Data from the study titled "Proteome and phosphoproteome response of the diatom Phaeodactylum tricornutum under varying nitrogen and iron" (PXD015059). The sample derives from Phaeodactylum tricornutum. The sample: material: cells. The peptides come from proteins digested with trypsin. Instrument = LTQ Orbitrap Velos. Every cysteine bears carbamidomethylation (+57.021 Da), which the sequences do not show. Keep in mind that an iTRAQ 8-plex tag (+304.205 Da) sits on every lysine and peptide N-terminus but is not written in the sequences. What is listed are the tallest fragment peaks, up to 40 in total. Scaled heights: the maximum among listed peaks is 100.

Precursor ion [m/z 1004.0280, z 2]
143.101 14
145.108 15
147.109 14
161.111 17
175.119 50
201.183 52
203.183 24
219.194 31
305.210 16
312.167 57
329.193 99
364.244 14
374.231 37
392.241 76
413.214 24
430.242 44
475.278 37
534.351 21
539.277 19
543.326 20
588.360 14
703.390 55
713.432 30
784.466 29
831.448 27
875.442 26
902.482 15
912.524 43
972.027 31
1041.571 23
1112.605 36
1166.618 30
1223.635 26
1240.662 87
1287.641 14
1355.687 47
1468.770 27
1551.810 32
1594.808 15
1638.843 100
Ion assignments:
175.119 y1 +R
329.193 y3 +PG
430.242 y4 +T
543.326 y5 +I
713.432 y7 +GL
784.466 y8 +A
912.524 y9 +Q
1041.571 y10 +E
1112.605 y11 +A
1240.662 y12 +Q
1355.687 y13 +D
1468.770 y14 +I
392.241 b1 +S
539.277 b2 +M(ox)
312.167 y3-NH3
413.214 y4-NH3
1223.635 y12-NH3
1551.810 y15-CH4SO
475.278 b2-CH4SO
703.390 b4-CH4SO
831.448 b5-CH4SO
902.482 b6-CH4SO
1287.641 b10-CH4SO
364.244 a1
972.027 prec-CH4SO++
305.210 intact tag
Rank 1: SM(ox)IDQAEQAGLITPGR
Conf.: confident, 99%
Modified residues: oxidation on M2; Chemical formula: C77[13C]7H143N24[15N]O29S; Theoretical neutral mass: 2006.0409 Da; Mass error: +0.3 ppm; Explained intensity: 70%; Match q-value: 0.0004; Measured neutral mass: 2006.041 Da